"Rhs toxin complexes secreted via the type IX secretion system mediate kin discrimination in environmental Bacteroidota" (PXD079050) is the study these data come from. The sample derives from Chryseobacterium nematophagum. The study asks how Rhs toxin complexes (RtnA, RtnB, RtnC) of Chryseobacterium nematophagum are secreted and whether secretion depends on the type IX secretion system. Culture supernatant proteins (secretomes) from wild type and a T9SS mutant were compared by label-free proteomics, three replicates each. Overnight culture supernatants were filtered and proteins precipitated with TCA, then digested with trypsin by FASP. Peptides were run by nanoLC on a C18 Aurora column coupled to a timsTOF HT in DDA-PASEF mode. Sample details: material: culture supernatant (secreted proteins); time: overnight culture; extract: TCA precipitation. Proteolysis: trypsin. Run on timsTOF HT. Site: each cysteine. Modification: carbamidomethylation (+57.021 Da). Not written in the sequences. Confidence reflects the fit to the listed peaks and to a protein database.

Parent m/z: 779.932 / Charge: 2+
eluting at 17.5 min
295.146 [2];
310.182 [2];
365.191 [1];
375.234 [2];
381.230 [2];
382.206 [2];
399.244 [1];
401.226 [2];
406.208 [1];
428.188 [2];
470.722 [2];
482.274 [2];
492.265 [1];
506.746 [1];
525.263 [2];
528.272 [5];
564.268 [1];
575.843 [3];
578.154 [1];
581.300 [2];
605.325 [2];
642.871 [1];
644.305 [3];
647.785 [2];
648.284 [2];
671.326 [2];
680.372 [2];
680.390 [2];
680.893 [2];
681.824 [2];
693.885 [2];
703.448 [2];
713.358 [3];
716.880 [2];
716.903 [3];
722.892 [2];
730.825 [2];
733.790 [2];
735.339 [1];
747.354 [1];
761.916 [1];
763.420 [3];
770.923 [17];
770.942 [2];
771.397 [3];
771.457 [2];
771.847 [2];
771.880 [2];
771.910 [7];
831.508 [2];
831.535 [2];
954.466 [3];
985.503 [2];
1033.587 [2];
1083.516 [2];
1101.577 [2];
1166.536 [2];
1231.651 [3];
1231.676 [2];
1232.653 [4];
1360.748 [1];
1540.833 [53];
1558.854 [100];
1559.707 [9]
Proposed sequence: QAKAEAEQTKVTVR
Assignment confidence: 0.90
Could also be: nothing close
Modified residues: none | Molecular formula: C65H115N21O23 | Theoretical neutral mass: 1557.8475 Da | Bonds covered: 6 of 13 | Protein match: Ribosome-recycling factor (frr, A0A3M7TGY0) | Organism: Chryseobacterium nematophagum | Measured neutral mass: 1557.849 Da
Peak assignments:
1558.854 p
770.923 p-H2O(2+)
528.272 b(5)
310.182 b(3)-H2O
382.206 b(4)-NH3
581.300 b(6)-H2O
375.234 y(3)
703.448 y(6)
680.893 y(12)(2+) isotope
680.390 y(12)(2+)
381.230 b(4)-H2O
470.722 b(9)-NH3(2+)
831.508 y(7)
1231.676 y(11)